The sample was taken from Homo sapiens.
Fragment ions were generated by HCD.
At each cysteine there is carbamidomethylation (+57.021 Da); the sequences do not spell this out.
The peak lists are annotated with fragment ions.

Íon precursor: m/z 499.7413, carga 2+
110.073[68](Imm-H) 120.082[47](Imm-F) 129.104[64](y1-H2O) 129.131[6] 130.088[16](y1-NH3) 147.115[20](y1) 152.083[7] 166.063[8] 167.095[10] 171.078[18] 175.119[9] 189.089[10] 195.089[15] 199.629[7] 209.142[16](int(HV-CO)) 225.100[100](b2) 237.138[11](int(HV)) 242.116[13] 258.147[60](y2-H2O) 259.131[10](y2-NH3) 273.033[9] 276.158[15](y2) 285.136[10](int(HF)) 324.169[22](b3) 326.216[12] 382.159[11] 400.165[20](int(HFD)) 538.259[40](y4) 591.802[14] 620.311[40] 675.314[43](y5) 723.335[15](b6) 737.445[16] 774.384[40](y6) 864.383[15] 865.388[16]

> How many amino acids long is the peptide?
It contains 8 residues.

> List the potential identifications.
  SHVHFDEK | 0.99

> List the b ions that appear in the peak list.
b2, b3 and b6.